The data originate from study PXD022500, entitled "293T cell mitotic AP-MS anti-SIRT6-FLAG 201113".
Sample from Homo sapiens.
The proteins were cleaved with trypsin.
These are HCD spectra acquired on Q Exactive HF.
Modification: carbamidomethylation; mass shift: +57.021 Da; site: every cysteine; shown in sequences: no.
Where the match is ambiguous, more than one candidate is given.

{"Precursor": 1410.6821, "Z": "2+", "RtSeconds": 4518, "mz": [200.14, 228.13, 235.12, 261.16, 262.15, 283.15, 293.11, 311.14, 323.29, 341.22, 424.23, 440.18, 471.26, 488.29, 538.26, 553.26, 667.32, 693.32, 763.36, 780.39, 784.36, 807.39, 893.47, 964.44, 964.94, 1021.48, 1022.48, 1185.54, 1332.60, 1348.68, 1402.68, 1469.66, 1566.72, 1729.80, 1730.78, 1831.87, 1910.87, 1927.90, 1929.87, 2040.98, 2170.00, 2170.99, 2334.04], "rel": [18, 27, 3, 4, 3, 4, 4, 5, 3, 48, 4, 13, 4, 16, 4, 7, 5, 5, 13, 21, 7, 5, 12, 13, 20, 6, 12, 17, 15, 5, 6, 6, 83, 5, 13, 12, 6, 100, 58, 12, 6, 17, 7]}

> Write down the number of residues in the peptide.
It has 22 residues.

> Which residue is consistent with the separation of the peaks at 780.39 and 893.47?
The residue matching the gap of 113.08 is leucine or isoleucine (L/I), residue mass 113.08.

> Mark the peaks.
  693.32 y5
  1022.48 y8 +SEI
  1185.54 y9 +Y
  1332.60 y10 +F
  1469.66 y11 +H
  1566.72 y12 +P
  1729.80 y13 +Y
  1927.90 y15 +PT
  964.44 y15^2
  2040.98 y16 +L
  2170.00 y17 +E
  228.13 b2 +NL
  341.22 b3 +I
  488.29 b4 +F
  780.39 b6 +YE
  893.47 b7 +L
  1910.87 y15-NH3
  471.26 b4-NH3
  763.36 b6-NH3
  200.14 a2
  235.12 int. PH
  261.16 int. IF
  283.15 int. FY-CO
  293.11 int. YE
  311.14 int. FY
  440.18 int. FYE
  553.26 int. IFYE
  964.94 y15^2+i

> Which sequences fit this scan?
NLIFYELPTYPHFYSEICNMLR
Conf.: 99%

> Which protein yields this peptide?
U3 small nucleolar RNA-associated protein 25 homolog (UTP25, Q68CQ4), residues 684 to 705.

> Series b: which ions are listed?
b2, b3, b4, b6 and b7.

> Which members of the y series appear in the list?
y5, y8, y9, y10, y11, y12, y13, y15, y16 and y17.

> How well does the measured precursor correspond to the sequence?
Theoretical m/z = 1410.6798, thus error = +1.6 ppm.